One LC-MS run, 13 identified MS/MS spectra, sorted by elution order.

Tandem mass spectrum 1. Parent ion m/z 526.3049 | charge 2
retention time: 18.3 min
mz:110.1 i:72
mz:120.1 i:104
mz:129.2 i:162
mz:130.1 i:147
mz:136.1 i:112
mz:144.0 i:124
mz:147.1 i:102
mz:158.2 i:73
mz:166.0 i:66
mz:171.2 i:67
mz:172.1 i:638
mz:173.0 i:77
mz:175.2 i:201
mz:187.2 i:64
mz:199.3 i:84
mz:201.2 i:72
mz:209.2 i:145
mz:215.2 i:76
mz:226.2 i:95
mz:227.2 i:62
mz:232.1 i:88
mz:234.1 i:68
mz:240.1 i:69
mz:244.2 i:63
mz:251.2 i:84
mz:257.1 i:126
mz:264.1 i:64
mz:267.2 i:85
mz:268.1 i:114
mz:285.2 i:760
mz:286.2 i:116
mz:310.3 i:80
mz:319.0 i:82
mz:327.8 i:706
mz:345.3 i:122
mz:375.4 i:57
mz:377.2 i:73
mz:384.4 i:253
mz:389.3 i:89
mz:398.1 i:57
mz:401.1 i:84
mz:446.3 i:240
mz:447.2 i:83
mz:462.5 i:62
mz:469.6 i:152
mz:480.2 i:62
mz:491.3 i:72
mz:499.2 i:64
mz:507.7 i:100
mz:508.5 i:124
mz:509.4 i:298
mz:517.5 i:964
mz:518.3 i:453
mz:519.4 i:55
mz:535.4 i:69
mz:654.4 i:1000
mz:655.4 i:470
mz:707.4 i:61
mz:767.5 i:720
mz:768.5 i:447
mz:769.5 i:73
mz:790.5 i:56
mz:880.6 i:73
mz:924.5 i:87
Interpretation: NGIIHATIGR
Est. probability: 99%
Error: +1.7 ppm
Bond coverage: 8 of 9
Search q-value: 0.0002
From protein: Large ribosomal subunit protein uL1 (rplA, P57149)
Neutral mass: 1050.595 Da
Assignments: y1 (175.2) | y2 (232.1) | y3 (345.3) | y4 (446.3) | y6 (654.4) | y6^2 (327.8) | y7 (767.5) | y7^2 (384.4) | y8 (880.6) | b2 (172.1) | b3 (285.2) | b5 (535.4) | b7 (707.4) | y1-NH3 (158.2) | y2-NH3 (215.2) | y5-H2O (499.2) | b3-H2O (267.2) | b3-NH3 (268.1) | a2 (144.0) | a3 (257.1) | immonium H (110.1) | y4+i (447.2) | y6+i (655.4) | y7+i (768.5)

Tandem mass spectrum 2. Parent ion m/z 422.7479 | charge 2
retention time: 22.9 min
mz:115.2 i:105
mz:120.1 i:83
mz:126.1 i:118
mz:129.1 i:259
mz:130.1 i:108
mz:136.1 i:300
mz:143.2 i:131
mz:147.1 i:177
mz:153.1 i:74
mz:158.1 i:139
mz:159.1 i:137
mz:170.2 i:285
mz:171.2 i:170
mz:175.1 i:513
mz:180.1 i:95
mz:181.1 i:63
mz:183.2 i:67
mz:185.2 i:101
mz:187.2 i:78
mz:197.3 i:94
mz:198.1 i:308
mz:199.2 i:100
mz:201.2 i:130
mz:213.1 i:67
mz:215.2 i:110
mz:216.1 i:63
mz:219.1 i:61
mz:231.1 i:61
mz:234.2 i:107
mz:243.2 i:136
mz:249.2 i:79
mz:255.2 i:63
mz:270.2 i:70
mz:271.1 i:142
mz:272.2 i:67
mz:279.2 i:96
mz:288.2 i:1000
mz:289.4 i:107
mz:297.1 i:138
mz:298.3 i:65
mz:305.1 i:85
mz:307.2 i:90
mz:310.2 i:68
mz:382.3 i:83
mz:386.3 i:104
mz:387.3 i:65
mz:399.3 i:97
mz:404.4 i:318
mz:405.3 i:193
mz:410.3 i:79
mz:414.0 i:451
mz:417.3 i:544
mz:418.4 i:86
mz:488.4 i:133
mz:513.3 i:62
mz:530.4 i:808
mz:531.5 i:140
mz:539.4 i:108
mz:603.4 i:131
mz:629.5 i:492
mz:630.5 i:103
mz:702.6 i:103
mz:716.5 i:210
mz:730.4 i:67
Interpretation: QSVLEIR
Est. probability: 99%
Error: -0.2 ppm
Bond coverage: 6 of 6
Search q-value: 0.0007
From protein: Lon protease (lon, P57549)
Neutral mass: 843.481 Da
Assignments: y1 (175.1) | y2 (288.2) | y3 (417.3) | y4 (530.4) | y5 (629.5) | y6 (716.5) | y1-NH3 (158.1) | y2-H2O (270.2) | y3-H2O (399.3) | y4-NH3 (513.3) | b2-H2O (198.1) | b3-H2O (297.1) | b4-H2O (410.3) | b5-H2O (539.4) | prec-H2O^2 (414.0) | y3+i (418.4) | y4+i (531.5) | y5+i (630.5)

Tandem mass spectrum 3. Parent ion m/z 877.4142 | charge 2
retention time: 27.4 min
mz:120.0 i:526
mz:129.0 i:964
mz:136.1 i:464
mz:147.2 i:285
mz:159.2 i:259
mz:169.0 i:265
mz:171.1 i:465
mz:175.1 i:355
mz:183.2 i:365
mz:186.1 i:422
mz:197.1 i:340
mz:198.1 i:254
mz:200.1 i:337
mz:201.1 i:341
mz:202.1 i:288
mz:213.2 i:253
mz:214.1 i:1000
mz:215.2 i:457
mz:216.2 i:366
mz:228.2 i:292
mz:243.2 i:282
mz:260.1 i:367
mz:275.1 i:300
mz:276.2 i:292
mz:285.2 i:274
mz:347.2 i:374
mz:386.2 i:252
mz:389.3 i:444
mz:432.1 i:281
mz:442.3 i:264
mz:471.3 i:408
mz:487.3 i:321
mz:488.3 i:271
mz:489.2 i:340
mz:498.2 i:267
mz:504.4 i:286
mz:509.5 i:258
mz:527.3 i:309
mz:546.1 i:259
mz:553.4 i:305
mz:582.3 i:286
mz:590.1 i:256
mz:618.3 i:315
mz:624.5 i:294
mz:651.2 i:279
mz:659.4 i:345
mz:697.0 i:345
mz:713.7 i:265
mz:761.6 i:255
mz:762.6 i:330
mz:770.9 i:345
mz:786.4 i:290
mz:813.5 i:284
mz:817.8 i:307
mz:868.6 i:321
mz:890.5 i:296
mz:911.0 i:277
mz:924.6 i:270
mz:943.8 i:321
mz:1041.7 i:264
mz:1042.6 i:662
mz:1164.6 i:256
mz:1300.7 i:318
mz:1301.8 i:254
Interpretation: VNIGAGSITC[Carbamidomethyl]NYDGANK
Est. probability: 90%
Error: +2.1 ppm
Bond coverage: 6 of 16
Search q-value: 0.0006
From protein: Bifunctional protein GlmU (glmU, P57139)
Neutral mass: 1752.814 Da
Assignments: y1 (147.2) | y4 (389.3) | y5 (504.4) | y8^2 (471.3) | y9 (1042.6) | y15^2 (770.9) | b2 (214.1) | b9 (813.5) | y2-H2O (243.2) | b2-NH3 (197.1) | b7-NH3 (582.3) | a2 (186.1) | prec-H2O^2 (868.6) | immonium Y (136.1)

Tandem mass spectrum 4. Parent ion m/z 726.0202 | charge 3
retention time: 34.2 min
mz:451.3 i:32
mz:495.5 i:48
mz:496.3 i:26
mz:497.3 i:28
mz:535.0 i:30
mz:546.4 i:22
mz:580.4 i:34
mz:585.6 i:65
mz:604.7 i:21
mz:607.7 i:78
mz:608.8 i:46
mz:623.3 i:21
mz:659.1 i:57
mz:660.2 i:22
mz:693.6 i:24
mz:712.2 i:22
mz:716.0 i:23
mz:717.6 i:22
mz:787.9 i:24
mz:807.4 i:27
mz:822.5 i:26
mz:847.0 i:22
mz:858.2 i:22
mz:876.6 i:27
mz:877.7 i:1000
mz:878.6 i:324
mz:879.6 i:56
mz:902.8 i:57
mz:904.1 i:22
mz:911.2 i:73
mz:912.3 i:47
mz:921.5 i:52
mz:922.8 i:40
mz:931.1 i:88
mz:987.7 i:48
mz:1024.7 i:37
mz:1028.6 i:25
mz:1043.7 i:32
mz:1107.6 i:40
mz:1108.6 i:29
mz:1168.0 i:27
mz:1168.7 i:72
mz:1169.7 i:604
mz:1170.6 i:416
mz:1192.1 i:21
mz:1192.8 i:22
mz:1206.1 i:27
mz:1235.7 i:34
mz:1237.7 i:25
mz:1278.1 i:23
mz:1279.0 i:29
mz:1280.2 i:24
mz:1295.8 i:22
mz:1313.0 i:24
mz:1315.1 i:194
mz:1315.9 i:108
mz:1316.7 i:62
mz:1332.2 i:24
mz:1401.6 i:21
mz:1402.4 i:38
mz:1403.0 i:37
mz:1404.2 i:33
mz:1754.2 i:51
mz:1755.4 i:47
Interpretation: SDLGC[Carbamidomethyl]ALSHQSVNNIELYR
Est. probability: 90%
Error: +0.4 ppm
Bond coverage: 10 of 18
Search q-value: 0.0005
From protein: Ketol-acid reductoisomerase (NADP(+)) (ilvC, P57655)
Neutral mass: 2175.039 Da
Assignments: y3 (451.3) | y4 (580.4) | y5 (693.6) | y6 (807.4) | y7 (921.5) | y9 (1107.6) | y10 (1235.7) | y14^2 (822.5) | y16^2 (931.1) | y17^2 (987.7) | y9+i (1108.6)

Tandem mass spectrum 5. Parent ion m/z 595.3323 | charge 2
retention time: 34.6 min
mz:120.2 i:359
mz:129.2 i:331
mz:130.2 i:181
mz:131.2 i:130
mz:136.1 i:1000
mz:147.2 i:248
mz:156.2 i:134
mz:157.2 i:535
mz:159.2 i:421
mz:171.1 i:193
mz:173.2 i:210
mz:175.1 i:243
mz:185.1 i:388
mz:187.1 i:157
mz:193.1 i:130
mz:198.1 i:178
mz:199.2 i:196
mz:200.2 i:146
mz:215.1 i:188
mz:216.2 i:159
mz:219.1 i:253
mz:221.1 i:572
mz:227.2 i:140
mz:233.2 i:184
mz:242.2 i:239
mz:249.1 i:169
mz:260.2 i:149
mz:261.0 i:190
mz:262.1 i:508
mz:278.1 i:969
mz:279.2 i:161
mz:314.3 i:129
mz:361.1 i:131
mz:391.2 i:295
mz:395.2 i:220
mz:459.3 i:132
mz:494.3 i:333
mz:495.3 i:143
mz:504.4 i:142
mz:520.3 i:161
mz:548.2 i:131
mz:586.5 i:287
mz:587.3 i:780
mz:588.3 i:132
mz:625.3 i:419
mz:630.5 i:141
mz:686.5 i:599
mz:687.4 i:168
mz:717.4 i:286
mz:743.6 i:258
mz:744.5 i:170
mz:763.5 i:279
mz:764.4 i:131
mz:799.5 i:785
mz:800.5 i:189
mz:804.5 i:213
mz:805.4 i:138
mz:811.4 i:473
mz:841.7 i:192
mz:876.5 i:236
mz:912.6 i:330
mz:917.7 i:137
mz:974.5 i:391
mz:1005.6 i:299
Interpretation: YNIIVPIDSR
Est. probability: 99%
Error: -0.2 ppm
Bond coverage: 6 of 9
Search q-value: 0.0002
From protein: Phosphoglycerate kinase (pgk, P57525)
Neutral mass: 1188.650 Da
Assignments: y1 (175.1) | y2 (262.1) | y5 (587.3) | y6 (686.5) | y7 (799.5) | y8 (912.6) | b2 (278.1) | b3 (391.2) | b4 (504.4) | y1-H2O (157.2) | b2-H2O (260.2) | b2-NH3 (261.0) | prec-H2O^2 (586.5) | y5+i (588.3) | y6+i (687.4) | y7+i (800.5)

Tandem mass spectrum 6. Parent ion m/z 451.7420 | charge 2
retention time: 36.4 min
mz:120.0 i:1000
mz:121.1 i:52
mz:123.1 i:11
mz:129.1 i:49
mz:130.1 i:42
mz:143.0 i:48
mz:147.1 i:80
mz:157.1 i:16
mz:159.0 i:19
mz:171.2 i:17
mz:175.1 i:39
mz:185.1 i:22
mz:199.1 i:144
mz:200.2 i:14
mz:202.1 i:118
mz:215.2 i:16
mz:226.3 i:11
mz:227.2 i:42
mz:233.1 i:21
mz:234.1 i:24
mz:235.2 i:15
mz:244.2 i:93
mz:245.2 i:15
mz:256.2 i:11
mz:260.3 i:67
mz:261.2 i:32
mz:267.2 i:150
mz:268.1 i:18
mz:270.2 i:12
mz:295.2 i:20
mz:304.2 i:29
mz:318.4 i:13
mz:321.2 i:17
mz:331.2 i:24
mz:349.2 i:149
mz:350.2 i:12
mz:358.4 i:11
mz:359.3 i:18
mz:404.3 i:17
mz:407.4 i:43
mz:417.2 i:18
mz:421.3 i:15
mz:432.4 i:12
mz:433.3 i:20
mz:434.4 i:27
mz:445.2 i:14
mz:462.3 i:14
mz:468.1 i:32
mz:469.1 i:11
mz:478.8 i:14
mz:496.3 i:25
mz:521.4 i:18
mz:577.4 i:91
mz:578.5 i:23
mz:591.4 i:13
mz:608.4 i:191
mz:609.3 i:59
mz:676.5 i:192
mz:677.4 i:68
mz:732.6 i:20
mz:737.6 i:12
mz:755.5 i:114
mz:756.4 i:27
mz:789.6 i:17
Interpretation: FFSNFLK
Est. probability: 99%
Error: -0.4 ppm
Bond coverage: 5 of 6
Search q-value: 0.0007
From protein: Flagellar motor switch protein FliM (fliM, P57182)
Neutral mass: 901.469 Da
Assignments: y1 (147.1) | y2 (260.3) | y3 (407.4) | y5 (608.4) | y6 (755.5) | b2 (295.2) | b4 (496.3) | b6 (756.4) | y1-H2O (129.1) | a2 (267.2) | y5+i (609.3)

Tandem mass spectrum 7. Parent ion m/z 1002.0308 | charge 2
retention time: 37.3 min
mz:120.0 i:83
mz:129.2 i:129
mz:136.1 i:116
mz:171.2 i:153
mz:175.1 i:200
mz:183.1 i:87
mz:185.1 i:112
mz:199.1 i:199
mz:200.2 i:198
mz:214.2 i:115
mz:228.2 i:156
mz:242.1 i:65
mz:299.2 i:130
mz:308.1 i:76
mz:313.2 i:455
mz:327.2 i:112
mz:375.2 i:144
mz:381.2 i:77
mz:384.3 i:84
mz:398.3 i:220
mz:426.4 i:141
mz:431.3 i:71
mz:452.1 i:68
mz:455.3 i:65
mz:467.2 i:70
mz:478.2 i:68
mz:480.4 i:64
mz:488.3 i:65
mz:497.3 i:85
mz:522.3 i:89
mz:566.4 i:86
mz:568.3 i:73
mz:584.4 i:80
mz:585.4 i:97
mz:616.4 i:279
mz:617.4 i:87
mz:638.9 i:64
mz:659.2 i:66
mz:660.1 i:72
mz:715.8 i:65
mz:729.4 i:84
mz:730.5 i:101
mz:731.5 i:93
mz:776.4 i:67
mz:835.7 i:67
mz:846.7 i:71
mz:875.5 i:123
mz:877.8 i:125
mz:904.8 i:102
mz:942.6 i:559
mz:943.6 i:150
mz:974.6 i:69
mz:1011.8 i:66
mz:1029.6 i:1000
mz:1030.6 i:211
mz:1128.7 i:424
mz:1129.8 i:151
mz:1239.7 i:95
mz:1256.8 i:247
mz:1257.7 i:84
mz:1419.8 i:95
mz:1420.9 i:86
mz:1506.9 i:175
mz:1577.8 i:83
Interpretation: VVNIASYQVSPNDQISIR
Est. probability: 99%
Error: -0.7 ppm
Bond coverage: 13 of 17
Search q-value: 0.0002
From protein: Small ribosomal subunit protein uS4 (rpsD, P57567)
Neutral mass: 2002.047 Da
Assignments: y1 (175.1) | y3 (375.2) | y4 (488.3) | y5 (616.4) | y8 (942.6) | y9 (1029.6) | y10 (1128.7) | y11 (1256.8) | y12 (1419.8) | y13 (1506.9) | y14 (1577.8) | b2 (199.1) | b3 (313.2) | b4 (426.4) | b5 (497.3) | b6 (584.4) | b8 (875.5) | b9 (974.6) | y9-H2O (1011.8) | y11-NH3 (1239.7) | b5-NH3 (480.4) | b6-H2O (566.4) | b7-H2O (729.4) | b7-NH3 (730.5) | a2 (171.2) | a4 (398.3) | immonium Y (136.1) | y5+i (617.4) | y8+i (943.6) | y9+i (1030.6) | y10+i (1129.8) | y11+i (1257.7) | y12+i (1420.9)

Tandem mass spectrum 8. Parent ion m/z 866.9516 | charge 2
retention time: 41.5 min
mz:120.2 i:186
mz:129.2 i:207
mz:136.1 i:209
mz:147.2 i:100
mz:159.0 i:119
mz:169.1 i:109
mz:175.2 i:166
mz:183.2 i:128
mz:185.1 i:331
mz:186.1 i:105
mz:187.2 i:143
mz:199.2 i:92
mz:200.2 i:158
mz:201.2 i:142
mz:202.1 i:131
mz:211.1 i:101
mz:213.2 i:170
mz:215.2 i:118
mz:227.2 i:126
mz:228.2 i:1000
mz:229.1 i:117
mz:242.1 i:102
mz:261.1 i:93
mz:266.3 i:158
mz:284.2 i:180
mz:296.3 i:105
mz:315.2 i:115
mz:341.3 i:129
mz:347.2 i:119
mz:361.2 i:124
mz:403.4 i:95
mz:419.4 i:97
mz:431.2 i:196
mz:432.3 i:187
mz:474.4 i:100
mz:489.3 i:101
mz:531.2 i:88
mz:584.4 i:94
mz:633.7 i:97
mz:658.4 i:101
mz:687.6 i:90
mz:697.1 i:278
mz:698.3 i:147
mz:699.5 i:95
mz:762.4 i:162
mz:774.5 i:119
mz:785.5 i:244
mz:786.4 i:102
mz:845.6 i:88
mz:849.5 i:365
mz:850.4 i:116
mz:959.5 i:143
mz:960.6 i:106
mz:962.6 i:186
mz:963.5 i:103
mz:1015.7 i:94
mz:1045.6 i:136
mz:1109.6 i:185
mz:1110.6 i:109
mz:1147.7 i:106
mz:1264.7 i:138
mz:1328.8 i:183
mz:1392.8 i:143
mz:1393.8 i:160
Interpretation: LNIPSVFISGGPM[Oxidation]EAGK
Est. probability: 90%
Error: +1.2 ppm
Bond coverage: 7 of 16
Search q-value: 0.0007
From protein: Dihydroxy-acid dehydratase (ilvD, P57656)
Neutral mass: 1731.889 Da
Assignments: y1 (147.2) | y8 (762.4) | y9 (849.5) | y10 (962.6) | y11 (1109.6) | y14 (1392.8) | y14^2 (697.1) | b2 (228.2) | b3 (341.3) | y1-H2O (129.2) | y2-NH3 (187.2) | b2-NH3 (211.1) | a2 (200.2) | immonium F (120.2) | y9+i (850.4) | y10+i (963.5) | y11+i (1110.6)

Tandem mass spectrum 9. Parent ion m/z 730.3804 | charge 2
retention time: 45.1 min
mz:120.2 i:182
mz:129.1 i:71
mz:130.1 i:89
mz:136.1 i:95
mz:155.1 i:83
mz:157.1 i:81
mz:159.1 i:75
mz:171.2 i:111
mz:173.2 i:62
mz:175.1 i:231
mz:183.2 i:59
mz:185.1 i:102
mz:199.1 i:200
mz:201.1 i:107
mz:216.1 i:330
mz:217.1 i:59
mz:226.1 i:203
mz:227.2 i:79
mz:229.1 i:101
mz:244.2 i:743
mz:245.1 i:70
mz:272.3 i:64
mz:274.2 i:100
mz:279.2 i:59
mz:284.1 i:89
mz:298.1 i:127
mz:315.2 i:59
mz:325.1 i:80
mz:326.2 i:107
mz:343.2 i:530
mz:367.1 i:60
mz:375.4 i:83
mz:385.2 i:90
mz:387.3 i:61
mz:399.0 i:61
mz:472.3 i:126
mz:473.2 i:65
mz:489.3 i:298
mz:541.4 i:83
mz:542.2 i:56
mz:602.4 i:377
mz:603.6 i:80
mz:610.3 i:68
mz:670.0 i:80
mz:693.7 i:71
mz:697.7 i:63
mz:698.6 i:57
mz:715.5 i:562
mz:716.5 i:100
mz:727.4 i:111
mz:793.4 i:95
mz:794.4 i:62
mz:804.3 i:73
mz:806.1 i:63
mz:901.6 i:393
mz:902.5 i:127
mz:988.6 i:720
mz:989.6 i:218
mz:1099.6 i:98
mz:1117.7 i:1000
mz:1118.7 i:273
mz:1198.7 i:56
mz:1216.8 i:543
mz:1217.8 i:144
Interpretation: NEVESWLINTVR
Est. probability: 99%
Error: -0.3 ppm
Bond coverage: 10 of 11
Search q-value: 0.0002
From protein: Protease HtpX (htpX, P57406)
Neutral mass: 1458.746 Da
Assignments: y1 (175.1) | y2 (274.2) | y3 (375.4) | y4 (489.3) | y5 (602.4) | y6 (715.5) | y7 (901.6) | y8 (988.6) | y9 (1117.7) | y10 (1216.8) | b2 (244.2) | b3 (343.2) | b4 (472.3) | y1-H2O (157.1) | y9-H2O (1099.6) | y10-H2O (1198.7) | b2-H2O (226.1) | b3-H2O (325.1) | b3-NH3 (326.2) | b5-H2O (541.4) | b6-H2O (727.4) | a2 (216.1) | a3 (315.2) | immonium W (159.1) | y5+i (603.6) | y6+i (716.5) | y7+i (902.5) | y8+i (989.6) | y9+i (1118.7) | y10+i (1217.8)

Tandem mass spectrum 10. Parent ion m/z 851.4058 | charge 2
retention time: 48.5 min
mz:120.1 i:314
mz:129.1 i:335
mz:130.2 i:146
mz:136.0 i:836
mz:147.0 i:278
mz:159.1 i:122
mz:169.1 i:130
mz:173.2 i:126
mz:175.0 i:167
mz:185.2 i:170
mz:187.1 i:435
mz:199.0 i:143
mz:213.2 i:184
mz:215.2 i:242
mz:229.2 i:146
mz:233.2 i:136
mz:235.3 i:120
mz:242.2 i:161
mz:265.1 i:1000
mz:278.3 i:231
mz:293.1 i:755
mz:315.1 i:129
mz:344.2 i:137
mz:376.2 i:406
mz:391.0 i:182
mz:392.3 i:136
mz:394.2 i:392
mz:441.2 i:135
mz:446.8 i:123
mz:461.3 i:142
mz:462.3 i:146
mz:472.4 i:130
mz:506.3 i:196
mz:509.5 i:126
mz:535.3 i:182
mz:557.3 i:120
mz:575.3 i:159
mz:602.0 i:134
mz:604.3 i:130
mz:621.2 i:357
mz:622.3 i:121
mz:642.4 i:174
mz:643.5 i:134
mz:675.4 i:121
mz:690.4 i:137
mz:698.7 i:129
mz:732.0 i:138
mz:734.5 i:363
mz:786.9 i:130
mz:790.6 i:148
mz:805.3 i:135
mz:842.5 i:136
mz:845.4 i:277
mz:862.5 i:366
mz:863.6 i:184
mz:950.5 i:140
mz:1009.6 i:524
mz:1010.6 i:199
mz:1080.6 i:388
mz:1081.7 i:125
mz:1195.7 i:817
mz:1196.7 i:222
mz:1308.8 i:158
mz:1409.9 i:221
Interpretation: YETIDAFQIDDLMK
Est. probability: 99%
Error: +0.2 ppm
Bond coverage: 9 of 13
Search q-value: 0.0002
From protein: ATP-dependent zinc metalloprotease FtsH (ftsH, P57462)
Neutral mass: 1700.797 Da
Assignments: y2 (278.3) | y4 (506.3) | y6 (734.5) | y7 (862.5) | y8 (1009.6) | y9 (1080.6) | y10 (1195.7) | y11 (1308.8) | y12 (1409.9) | b2 (293.1) | b3 (394.2) | b5 (622.3) | b10 (1196.7) | y7-NH3 (845.4) | b3-H2O (376.2) | b6-H2O (675.4) | b8-H2O (950.5) | a2 (265.1) | b5-H2O or y5-NH3 (604.3) | prec-H2O^2 (842.5) | immonium F (120.1) | y7+i (863.6) | y8+i (1010.6)

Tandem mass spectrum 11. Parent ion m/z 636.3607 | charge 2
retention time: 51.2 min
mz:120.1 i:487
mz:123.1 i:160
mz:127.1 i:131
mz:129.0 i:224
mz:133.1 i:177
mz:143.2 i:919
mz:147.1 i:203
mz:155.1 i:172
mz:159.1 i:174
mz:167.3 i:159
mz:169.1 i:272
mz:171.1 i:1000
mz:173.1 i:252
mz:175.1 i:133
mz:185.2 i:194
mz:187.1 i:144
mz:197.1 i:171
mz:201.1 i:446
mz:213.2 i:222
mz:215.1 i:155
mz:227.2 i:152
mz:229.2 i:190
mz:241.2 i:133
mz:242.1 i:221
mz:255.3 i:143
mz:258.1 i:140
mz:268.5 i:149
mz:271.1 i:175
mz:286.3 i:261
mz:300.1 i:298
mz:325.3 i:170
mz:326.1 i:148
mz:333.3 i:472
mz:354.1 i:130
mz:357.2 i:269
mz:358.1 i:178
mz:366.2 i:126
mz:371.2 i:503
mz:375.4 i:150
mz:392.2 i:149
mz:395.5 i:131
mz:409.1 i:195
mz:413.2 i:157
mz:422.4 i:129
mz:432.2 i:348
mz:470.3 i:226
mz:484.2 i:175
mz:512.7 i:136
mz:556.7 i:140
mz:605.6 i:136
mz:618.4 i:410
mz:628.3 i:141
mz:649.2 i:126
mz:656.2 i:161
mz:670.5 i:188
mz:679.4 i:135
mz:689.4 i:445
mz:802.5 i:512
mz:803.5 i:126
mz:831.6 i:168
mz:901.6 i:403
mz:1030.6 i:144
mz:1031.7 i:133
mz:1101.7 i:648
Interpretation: AVAEVLAWVWK
Est. probability: 99%
Error: -0.4 ppm
Bond coverage: 9 of 10
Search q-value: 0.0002
From protein: Flagellar biosynthetic protein FlhB (flhB, P57334)
Neutral mass: 1270.707 Da
Assignments: y1 (147.1) | y2 (333.3) | y3 (432.2) | y4 (618.4) | y5 (689.4) | y6 (802.5) | y7 (901.6) | y8 (1030.6) | y9 (1101.7) | b2 (171.1) | b3 (242.1) | b4 (371.2) | b5 (470.3) | a2 (143.2) | immonium W (159.1) | y6+i (803.5)

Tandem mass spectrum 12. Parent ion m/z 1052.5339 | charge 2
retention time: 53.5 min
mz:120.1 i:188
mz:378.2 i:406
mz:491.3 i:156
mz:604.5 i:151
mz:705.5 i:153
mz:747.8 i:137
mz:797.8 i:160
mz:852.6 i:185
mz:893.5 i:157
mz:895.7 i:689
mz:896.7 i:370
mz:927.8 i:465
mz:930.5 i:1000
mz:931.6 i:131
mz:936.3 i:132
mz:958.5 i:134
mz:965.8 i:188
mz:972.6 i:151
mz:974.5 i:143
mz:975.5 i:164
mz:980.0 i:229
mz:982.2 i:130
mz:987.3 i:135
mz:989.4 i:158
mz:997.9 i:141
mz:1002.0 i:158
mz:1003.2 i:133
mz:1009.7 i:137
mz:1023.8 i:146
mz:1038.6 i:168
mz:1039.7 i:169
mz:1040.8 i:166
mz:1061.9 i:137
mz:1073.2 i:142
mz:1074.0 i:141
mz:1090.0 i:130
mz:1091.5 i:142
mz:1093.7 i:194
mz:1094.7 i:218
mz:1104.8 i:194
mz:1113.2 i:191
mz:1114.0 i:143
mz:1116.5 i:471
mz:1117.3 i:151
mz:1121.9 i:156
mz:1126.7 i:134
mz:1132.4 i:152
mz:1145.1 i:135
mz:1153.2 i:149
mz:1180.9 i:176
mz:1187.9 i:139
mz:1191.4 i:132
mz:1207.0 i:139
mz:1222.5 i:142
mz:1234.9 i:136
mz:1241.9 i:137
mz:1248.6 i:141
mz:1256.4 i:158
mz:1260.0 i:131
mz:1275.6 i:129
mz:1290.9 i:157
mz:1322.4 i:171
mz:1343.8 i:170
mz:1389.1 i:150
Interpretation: FLNQEESYQLFTLISSGK
Est. probability: 90%
Error: +0.4 ppm
Bond coverage: 7 of 17
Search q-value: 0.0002
From protein: Anthranilate phosphoribosyltransferase (trpD, P57367)
Neutral mass: 2103.053 Da
Assignments: y4 (378.2) | y5 (491.3) | y6 (604.5) | y7 (705.5) | y8 (852.6) | y10 (1093.7) | y12 (1343.8)

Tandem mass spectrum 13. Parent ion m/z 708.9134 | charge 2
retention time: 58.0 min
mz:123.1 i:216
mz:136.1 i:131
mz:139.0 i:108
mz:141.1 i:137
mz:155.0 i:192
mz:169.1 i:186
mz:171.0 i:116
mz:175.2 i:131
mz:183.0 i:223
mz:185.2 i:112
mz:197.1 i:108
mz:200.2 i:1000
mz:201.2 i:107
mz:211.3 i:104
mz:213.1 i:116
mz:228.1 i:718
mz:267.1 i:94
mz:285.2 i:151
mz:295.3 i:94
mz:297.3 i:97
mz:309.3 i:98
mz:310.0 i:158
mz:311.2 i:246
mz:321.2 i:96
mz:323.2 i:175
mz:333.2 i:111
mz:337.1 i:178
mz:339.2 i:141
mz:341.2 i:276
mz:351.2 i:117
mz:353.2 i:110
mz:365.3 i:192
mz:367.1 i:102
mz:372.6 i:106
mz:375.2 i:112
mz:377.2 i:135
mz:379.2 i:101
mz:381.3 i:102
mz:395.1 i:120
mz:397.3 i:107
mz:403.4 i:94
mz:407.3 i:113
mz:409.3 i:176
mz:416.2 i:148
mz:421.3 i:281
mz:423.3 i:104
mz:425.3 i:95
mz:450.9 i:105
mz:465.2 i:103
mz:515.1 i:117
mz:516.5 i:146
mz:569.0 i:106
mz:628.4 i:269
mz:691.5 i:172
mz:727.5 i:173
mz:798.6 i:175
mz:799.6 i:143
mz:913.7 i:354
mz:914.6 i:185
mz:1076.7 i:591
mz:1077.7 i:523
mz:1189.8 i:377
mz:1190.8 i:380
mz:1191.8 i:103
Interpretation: NILYDAVLVAIGR
Est. probability: 99%
Error: -1.0 ppm
Bond coverage: 8 of 12
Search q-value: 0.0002
From protein: Dihydrolipoyl dehydrogenase (lpdA, P57303)
Neutral mass: 1415.812 Da
Assignments: y1 (175.2) | y4 (416.2) | y6 (628.4) | y7 (727.5) | y8 (798.6) | y9 (913.7) | y10 (1076.7) | y11 (1189.8) | b2 (228.1) | b3 (341.2) | b3-H2O (323.2) | a2 (200.2) | immonium Y (136.1) | y9+i (914.6)

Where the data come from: Organism: Buchnera aphidicola str. APS (Acyrthosiphon pisum). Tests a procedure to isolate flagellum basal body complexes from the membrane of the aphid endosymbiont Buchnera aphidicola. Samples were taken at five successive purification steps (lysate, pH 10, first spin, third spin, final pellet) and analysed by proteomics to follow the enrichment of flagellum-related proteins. Recorded for this sample: strain: APS (symbiont of Acyrthosiphon pisum); material: Buchnera cells isolated from pea aphids; host: Acyrthosiphon pisum line LSR1, 4th instar. Digested with trypsin. The instrument was Orbitrap Fusion. MS2 resolution: low (0.5 m/z tolerance).